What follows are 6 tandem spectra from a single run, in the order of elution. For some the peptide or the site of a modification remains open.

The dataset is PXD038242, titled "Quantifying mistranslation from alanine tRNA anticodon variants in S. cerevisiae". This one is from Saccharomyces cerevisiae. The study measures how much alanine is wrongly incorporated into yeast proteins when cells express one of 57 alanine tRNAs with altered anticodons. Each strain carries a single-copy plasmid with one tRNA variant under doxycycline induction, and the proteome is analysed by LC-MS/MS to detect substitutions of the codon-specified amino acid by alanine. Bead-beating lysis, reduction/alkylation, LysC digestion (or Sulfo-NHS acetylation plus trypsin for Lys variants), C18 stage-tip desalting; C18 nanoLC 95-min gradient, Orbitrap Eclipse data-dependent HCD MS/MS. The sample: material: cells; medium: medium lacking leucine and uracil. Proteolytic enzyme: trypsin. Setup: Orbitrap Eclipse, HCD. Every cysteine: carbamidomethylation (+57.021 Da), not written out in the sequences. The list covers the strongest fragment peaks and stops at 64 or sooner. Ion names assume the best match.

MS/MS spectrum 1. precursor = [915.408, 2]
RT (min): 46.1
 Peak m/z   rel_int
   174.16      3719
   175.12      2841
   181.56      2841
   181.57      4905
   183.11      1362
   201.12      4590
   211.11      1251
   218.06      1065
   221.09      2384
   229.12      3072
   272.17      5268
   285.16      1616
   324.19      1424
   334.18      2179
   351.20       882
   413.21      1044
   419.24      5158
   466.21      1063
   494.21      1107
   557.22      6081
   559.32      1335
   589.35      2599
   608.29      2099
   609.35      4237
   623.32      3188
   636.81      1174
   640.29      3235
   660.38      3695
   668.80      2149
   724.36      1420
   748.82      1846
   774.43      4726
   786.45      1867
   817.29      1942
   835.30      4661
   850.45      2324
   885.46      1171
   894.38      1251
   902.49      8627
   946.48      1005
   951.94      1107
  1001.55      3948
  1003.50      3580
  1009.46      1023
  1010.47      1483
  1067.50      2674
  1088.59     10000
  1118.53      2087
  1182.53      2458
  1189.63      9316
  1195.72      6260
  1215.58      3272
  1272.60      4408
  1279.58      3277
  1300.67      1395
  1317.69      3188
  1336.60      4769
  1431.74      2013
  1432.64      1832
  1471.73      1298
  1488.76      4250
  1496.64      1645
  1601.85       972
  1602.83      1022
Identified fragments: -
Peptide: none found

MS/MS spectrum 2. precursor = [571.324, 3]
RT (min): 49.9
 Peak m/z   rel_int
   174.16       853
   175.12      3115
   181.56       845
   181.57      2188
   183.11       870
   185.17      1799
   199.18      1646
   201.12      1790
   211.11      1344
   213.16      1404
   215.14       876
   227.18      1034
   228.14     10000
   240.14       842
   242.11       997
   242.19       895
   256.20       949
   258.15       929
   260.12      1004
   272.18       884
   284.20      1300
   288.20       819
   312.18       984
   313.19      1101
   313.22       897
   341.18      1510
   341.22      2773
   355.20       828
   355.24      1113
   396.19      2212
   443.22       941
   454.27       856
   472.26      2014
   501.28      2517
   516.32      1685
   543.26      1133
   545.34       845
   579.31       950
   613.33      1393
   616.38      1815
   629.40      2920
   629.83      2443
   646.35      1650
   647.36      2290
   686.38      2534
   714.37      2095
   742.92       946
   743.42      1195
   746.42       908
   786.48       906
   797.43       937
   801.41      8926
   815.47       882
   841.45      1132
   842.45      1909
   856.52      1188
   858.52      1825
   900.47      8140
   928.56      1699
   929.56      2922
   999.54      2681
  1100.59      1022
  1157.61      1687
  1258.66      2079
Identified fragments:
y1	175.12
internal-TV-H2O	183.11
internal-IL-CO	199.18
internal-TV	201.12
b2-NH3	211.11
internal-LT	215.14
internal-IL	227.18
b2	228.14
internal-GTV-H2O	240.14
internal-TGT-H2O	242.11
internal-K[Acetyl]I-CO	256.20
internal-GTV	258.15
internal-TGT	260.12
internal-K[Acetyl]I	284.20
y2	312.18
a3	313.22
b3	341.22
y3	443.22
y10^2	579.31
y4	613.33
y11^2	629.83
y12^2	686.38
y5	714.37
y13^2	742.92
y13^2 iso1	743.42
y6	801.41
y7	900.47
y8	999.54
y9	1100.59
y10	1157.61
y11	1258.66
Peptide: GK[Acetyl]ILTGTVVSTK[Acetyl]MHR
How sure: 90%

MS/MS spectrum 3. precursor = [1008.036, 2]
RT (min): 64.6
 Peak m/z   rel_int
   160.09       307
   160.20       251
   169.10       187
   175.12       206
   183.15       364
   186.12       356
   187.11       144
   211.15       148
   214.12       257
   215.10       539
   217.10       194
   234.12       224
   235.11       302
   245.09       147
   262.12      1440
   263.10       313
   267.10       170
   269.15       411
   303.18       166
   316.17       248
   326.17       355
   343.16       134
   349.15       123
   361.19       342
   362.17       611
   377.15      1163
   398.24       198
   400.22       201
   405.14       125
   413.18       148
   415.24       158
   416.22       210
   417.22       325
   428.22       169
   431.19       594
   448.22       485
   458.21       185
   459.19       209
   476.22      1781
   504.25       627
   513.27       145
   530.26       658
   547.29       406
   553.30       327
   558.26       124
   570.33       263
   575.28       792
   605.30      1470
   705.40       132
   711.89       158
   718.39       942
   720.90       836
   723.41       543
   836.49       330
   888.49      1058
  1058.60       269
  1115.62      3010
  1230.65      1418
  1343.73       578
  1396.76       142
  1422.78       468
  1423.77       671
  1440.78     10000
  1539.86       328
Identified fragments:
y1	175.12
internal-PL-CO	183.15
internal-NV-CO	186.12
a2	187.11
internal-PL	211.15
internal-NV	214.12
b2	215.10
internal-FN-CO	234.12
internal-DF-CO	235.11
internal-FN	262.12
internal-DF	263.10
y2	303.18
internal-PLD	326.17
internal-DGK[Acetyl]	343.16
internal-FNV	361.19
b3	362.17
internal-DFN	377.15
internal-GK[Acetyl]K[Acetyl]	398.24
y3	417.22
a4	448.22
b4-H2O	458.21
b4-NH3	459.19
b4	476.22
y4	504.25
internal-DGK[Acetyl]K[Acetyl]	513.27
a5	547.29
internal-PLDGK[Acetyl]	553.30
b5-NH3	558.26
b5	575.28
y5	605.30
y12-H2O^2	711.89
y6	718.39
y12^2	720.90
internal-PLDGK[Acetyl]K[Acetyl]	723.41
y7	888.49
y8	1058.60
y9	1115.62
y10	1230.65
y11	1343.73
y12-H2O	1422.78
y12-NH3	1423.77
y12	1440.78
y13	1539.86
Peptide: VDFNVPLDGK[Acetyl]K[Acetyl]ITSNQR
How sure: 90%

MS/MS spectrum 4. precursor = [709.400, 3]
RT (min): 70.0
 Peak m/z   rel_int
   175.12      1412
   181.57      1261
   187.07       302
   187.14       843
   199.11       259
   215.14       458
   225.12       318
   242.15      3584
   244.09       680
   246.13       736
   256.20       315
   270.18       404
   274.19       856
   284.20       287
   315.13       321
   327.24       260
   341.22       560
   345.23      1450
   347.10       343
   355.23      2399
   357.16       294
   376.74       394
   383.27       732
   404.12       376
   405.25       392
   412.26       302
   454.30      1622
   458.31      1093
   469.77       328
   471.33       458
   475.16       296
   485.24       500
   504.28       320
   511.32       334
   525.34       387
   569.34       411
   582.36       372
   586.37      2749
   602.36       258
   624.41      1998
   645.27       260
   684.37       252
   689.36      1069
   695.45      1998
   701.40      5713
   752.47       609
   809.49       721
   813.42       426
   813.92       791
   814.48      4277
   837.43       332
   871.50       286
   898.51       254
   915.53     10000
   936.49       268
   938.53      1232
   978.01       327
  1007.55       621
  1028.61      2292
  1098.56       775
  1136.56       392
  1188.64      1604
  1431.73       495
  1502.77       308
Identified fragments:
y1	175.12
internal-GE	187.07
internal-IT-CO	187.14
internal-IT	215.14
b2-NH3	225.12
b2	242.15
internal-DQ	244.09
internal-K[Acetyl]I-CO	256.20
internal-VK[Acetyl]	270.18
y2	274.19
internal-K[Acetyl]I	284.20
internal-AGGE	315.13
a3	327.24
internal-VK[Acetyl]A	341.22
y3	345.23
internal-GEC	347.10
b3	355.23
b7^2	376.74
internal-K[Acetyl]IV	383.27
internal-GGEC	404.12
b8^2	405.25
internal-QLAV	412.26
b4	454.30
y4	458.31
b9^2	469.77
y5-NH3	569.34
y5	586.37
b5	624.41
y6-NH3	684.37
b6	695.45
y6	701.40
b7	752.47
b8	809.49
y7	814.48
y8-NH3	898.51
y8	915.53
b9	938.53
y9	1028.61
b10	1098.56
y10	1188.64
y13	1431.73
y14	1502.77
Peptide: AK[Acetyl]IVK[Acetyl]AGGECITLDQLAVR
How sure: 70%
Alternatives: [Acetyl]-AKIVK[Acetyl]AGGECITLDQLAVR (15%); none of these (15%)

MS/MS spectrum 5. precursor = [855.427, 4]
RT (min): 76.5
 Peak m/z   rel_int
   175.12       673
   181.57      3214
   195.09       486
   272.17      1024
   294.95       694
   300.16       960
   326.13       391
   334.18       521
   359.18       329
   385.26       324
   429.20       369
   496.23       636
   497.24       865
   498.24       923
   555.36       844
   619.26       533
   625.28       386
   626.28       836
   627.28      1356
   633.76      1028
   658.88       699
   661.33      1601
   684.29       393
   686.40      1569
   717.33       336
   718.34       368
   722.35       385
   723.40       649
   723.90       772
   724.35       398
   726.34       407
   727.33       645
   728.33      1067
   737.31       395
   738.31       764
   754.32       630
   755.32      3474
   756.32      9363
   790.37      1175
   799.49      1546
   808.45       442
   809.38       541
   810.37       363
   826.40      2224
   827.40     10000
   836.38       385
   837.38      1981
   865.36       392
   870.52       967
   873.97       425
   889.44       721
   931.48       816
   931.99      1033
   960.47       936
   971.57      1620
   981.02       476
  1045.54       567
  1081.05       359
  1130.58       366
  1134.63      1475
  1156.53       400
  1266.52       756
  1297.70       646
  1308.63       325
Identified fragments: -
Peptide: no confident match

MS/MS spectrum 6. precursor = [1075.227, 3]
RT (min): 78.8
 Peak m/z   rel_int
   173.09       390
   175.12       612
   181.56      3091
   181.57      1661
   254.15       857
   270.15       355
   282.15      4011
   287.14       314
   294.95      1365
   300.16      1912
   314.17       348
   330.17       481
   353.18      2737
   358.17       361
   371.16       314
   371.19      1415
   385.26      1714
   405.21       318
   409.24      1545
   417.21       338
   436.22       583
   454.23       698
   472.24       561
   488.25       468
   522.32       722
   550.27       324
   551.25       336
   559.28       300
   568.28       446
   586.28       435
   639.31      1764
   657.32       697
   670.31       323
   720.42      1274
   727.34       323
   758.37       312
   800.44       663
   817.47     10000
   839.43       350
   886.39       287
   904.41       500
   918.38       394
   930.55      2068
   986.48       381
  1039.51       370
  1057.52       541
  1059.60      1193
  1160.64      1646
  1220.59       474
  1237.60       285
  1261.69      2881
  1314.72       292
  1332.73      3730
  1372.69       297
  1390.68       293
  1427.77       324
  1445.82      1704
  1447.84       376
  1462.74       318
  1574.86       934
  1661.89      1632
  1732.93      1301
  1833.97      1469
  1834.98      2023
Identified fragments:
internal-AT	173.09
y1	175.12
b2-H2O	282.15
internal-ATN	287.14
b2	300.16
internal-LEA	314.17
internal-SLE	330.17
b3-H2O	353.18
internal-ATNA	358.17
b3	371.19
y3	385.26
internal-AYK[Acetyl]	405.21
y7^2	409.24
b4-H2O	454.23
b4	472.24
y4	522.32
b5-H2O	568.28
b5	586.28
b6-H2O	639.31
b6	657.32
y6	720.42
y7-NH3	800.44
y7	817.47
b8-H2O	839.43
y8	930.55
b9	986.48
b10-H2O	1039.51
b10	1057.52
y9	1059.60
y10	1160.64
b11	1220.59
y11	1261.69
y12-H2O	1314.72
y12	1332.73
b12	1390.68
y13	1445.82
y14	1574.86
y15	1661.89
y16	1732.93
y17	1833.97
y17 iso1	1834.98
Peptide: EK[Acetyl]ATNASLEAYK[Acetyl]TASEIATTELPPTHPIR
How sure: 85%
Alternatives: none of these (15%)